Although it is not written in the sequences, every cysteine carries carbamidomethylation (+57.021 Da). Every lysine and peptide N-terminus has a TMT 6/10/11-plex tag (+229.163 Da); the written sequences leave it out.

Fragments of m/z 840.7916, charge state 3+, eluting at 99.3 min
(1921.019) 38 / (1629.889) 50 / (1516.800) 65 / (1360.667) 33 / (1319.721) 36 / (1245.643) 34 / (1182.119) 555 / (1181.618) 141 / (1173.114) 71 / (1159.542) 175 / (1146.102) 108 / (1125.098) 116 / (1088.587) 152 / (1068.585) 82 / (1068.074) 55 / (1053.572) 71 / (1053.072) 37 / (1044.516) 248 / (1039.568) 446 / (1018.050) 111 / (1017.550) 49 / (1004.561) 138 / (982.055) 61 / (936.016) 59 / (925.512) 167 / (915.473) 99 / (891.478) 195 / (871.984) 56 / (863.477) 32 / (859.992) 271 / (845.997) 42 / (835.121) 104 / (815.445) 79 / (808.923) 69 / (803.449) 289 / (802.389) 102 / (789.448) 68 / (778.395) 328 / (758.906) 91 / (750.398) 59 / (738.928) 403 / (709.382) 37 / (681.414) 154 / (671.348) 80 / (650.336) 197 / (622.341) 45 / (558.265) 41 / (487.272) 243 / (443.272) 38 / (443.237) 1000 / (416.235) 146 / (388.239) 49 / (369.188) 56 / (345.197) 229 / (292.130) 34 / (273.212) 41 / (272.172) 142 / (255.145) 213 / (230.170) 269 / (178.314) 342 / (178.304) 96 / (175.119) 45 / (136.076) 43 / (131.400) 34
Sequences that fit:
1. DAAYQIIKDELMLDGNPR (confident, 99%)
Modified residues: only the fixed ones | Chemical formula: C105[13C]8H184N26[15N]2O34S | Precursor mass error: +2.8 ppm | Explained intensity: 80% | Backbone bonds with an ion: 17 of 17 | Residues the ladder does not order: none
Assignments:
(1921.019) 38 = unassigned / (1629.889) 50 = y12 / (1516.800) 65 = y11 / (1360.667) 33 = unassigned / (1319.721) 36 = unassigned / (1245.643) 34 = unassigned / (1182.119) 555 = unassigned / (1181.618) 141 = unassigned / (1173.114) 71 = unassigned / (1159.542) 175 = y10 / (1146.102) 108 = unassigned / (1125.098) 116 = b16(2+) / (1088.587) 152 = y17(2+) / (1068.585) 82 = b15(2+) isotope / (1068.074) 55 = b15(2+) / (1053.572) 71 = y16(2+) isotope / (1053.072) 37 = y16(2+) / (1044.516) 248 = y9 / (1039.568) 446 = b14(2+) / (1018.050) 111 = y15(2+) isotope / (1017.550) 49 = y15(2+) / (1004.561) 138 = b7 / (982.055) 61 = b13(2+) / (936.016) 59 = y14(2+) / (925.512) 167 = b12(2+) / (915.473) 99 = y8 / (891.478) 195 = b6 / (871.984) 56 = y13(2+) / (863.477) 32 = y13-NH3(2+) / (859.992) 271 = b11(2+) / (845.997) 42 = unassigned / (835.121) 104 = precursor-NH3(3+) / (815.445) 79 = y12(2+) / (808.923) 69 = unassigned / (803.449) 289 = b10(2+) / (802.389) 102 = y7 / (789.448) 68 = unassigned / (778.395) 328 = b5 / (758.906) 91 = y11(2+) / (750.398) 59 = y11-NH3(2+) / (738.928) 403 = b9(2+) / (709.382) 37 = unassigned / (681.414) 154 = b8(2+) / (671.348) 80 = y6 / (650.336) 197 = b4 / (622.341) 45 = a4 / (558.265) 41 = y5 / (487.272) 243 = b3 / (443.272) 38 = unassigned / (443.237) 1000 = y4 / (416.235) 146 = b2 / (388.239) 49 = a2 / (369.188) 56 = y3-NH3 / (345.197) 229 = b1 / (292.130) 34 = int. YQ / (273.212) 41 = unassigned / (272.172) 142 = y2 / (255.145) 213 = y2-NH3 / (230.170) 269 = intact tag / (178.314) 342 = unassigned / (178.304) 96 = unassigned / (175.119) 45 = y1 / (136.076) 43 = imm. Y / (131.400) 34 = unassigned

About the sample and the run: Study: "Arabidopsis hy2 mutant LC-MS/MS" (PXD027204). Source species: Arabidopsis thaliana. Experimental condition: strain: Col-4; material: seedlings; genotype: wild type; medium: half-strength Murashige and Skoog, 1% sucrose, agar; fraction: 5. Protein cleavage by trypsin. Tandem mass spectra were obtained on Orbitrap Fusion Lumos by means of HCD fragmentation.